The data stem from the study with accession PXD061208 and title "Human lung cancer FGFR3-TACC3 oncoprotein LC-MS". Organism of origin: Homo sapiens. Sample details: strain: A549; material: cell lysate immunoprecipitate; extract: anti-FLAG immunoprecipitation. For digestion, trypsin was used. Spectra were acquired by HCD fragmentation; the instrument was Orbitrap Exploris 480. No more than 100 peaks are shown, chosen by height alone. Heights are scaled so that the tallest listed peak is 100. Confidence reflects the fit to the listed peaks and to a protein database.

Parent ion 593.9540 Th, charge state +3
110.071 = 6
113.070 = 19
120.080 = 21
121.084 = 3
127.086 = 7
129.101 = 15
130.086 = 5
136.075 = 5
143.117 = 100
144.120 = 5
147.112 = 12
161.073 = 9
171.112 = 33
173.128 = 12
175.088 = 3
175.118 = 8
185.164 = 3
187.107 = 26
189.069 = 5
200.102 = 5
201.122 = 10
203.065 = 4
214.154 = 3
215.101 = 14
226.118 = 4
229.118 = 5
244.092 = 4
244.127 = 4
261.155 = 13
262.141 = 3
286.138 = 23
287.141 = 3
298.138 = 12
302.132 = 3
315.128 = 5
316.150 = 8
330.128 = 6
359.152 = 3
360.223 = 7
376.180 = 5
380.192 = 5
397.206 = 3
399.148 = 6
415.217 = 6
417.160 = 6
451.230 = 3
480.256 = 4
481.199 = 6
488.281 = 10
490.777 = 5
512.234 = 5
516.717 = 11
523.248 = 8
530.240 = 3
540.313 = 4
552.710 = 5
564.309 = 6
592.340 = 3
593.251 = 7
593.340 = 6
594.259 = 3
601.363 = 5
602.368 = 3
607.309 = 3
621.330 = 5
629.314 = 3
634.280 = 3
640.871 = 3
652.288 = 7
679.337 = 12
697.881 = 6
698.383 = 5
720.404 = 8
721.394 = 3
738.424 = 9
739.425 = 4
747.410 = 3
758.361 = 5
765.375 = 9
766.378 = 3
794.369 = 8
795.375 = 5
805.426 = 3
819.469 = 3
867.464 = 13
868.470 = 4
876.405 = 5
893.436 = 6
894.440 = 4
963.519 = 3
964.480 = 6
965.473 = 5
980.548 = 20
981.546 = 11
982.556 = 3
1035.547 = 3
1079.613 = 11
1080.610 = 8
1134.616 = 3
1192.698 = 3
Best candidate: GMSIDQALAQLEFNDK
Confidence: confident
Also possible: nothing close
Chemical formula: C76H122N20O27S
Theoretical neutral mass: 1778.8509 Da
Precursor mass error: -6.0 ppm
Matched intensity: 17%
Bonds covered: 9 of 15
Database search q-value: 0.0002
Protein's organism: Homo sapiens
Order not shown by the fragments: G1-M2, S3-L8
Marked peaks: 120.080: imm F | 121.084: imm F M+1 | 129.101: y1-H2O | 130.086: y1-NH3 | 147.112: y1 | 161.073: a2 | 189.069: b2 | 244.127: y2-H2O | 262.141: y2 | 359.152: y3-NH3 | 376.180: y3 | 523.248: y4 | 634.280: y5-H2O | 652.288: y5 | 765.375: y6 | 766.378: y6 M+1 | 876.405: y7-NH3 | 893.436: y7 | 894.440: y7 M+1 | 964.480: y8
Probable second peptide in the scan: GLDVDSLVIEHIQVNK (3+), giving 171.112: b2 | 261.155: y2 | 286.138: b3 | 360.223: y3 | 488.281: y4 | 601.363: y5 | 738.424: y6 | 867.464: y7 | 980.548: y8 | 1079.613: y9 | 1192.698: y10